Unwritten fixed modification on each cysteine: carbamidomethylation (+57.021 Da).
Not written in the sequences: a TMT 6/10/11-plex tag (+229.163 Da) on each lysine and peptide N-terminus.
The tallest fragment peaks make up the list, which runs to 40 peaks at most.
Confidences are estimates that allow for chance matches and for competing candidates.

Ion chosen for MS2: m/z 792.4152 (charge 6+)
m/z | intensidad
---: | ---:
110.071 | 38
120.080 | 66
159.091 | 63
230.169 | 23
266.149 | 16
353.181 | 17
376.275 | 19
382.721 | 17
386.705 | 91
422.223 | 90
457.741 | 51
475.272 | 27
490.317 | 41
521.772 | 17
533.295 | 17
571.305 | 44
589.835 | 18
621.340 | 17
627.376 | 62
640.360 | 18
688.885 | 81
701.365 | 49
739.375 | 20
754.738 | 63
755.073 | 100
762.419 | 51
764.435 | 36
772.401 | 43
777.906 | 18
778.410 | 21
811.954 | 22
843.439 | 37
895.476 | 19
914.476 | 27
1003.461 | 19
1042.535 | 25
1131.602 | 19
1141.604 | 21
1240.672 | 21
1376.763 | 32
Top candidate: GSTPEAAAQVVQWVSFADSDIVPPASTWVFPTLGIMHHNK (very strong)
Modifications: only the fixed ones
Molecular formula: C212[13C]8H332N52[15N]2O61S
Calculated mass: 4748.4467 Da
Precursor error: +0.2 ppm
Bond coverage: 20 of 39
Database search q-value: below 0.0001
Taxon: Mus musculus
Measured neutral mass: 4748.448 Da
Residues the ladder does not order: G1-T3, P4-E5, Q12-V22, P23-W28, G34-I35
Fragment assignments: {"376.275": "y1 +K", "490.317": "y2 +N", "627.376": "y3 +H", "764.435": "y4 +H", "382.721": "y4(2+)", "895.476": "y5 +M", "533.295": "y7(2+) +GI", "589.835": "y8(2+) +L", "640.360": "y9(2+) +T", "1376.763": "y10 +P", "688.885": "y10(2+)", "762.419": "y11(2+) +F", "811.954": "y12(2+) +V", "1131.602": "y18(2+)", "754.738": "y18(3+)", "475.272": "b3 +GST", "701.365": "b5 +PE", "772.401": "b6 +A", "843.439": "b7 +A", "914.476": "b8 +A", "1042.535": "b9 +Q", "1141.604": "b10 +V", "1240.672": "b11 +V", "266.149": "internal PPA", "353.181": "internal PPAS", "110.071": "imm(H)", "120.080": "imm(F)", "159.091": "imm(W)", "230.169": "intact tag", "755.073": "y18(3+)+i"}

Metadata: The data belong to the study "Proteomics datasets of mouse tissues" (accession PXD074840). Organism(s): Mus musculus. Recorded for this sample: strain: C57BL/6N; sex: male and female mixed in TMT set. Enzyme: trypsin. Instrument: Orbitrap Exploris 240, HCD.